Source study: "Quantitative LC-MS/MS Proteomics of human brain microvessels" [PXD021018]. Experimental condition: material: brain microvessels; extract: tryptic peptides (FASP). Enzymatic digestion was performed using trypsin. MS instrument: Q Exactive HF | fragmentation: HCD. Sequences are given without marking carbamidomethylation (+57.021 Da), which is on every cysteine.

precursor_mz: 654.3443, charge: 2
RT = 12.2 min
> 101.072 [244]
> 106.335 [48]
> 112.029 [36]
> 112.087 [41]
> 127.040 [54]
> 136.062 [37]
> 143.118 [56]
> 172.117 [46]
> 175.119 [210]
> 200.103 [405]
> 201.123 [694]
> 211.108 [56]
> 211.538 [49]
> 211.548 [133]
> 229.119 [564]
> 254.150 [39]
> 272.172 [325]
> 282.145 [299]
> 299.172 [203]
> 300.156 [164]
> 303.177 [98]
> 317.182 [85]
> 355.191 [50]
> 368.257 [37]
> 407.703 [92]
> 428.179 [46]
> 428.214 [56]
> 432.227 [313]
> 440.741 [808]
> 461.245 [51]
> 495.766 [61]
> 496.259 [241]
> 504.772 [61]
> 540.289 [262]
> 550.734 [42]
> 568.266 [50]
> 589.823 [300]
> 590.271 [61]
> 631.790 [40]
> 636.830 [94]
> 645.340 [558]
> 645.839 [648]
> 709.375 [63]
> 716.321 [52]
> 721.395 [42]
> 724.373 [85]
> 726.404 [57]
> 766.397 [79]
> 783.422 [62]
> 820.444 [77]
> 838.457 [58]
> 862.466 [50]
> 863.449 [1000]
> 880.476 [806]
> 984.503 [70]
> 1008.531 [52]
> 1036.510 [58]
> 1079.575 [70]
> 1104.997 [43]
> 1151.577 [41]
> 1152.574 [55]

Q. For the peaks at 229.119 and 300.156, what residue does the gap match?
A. A difference of 71.037 is observed; it matches alanine (A), residue mass 71.037.

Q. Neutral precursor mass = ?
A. Mass (neutral) 1306.674 Da, computed as (m/z − 1.00728) × 2.

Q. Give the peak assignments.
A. {"y8-NH3": 863.449, "y8++": 440.741, "y8": 880.476, "a2": 201.123, "parent-H2O++ M+1": 645.839, "b2": 229.119, "parent-H2O++": 645.340, "internal-AQ": 200.103, "y2": 272.172, "y8-NH3++": 432.227, "y11++": 589.823, "b3-H2O": 282.145, "y10++": 540.289, "imm(Q)": 101.072, "y9-NH3++": 496.259, "y1": 175.119, "internal-VAQ": 299.172, "b3": 300.156, "y7-NH3": 766.397, "y10": 1079.575, "y6-NH3": 709.375, "y7": 783.422, "y9-H2O++": 495.766, "y9++": 504.772, "b10": 1036.510, "y6": 726.404, "b2-H2O": 211.108, "b4": 428.214, "y9": 1008.531, "y8-H2O": 862.466, "y6-NH3++": 355.191, "imm(R-NH3)": 112.087}

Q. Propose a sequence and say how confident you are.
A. EVAQPGPSNRPR
How sure: very high, 99%

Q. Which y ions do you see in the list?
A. y1, y2, y6, y7, y8, y9, y10 and y11.

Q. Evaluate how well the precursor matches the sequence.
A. We calculate m/z 654.3444, so the error is -0.1 ppm.

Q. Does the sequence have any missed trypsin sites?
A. Zero missed sites.

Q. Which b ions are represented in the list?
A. b2, b3, b4 and b10.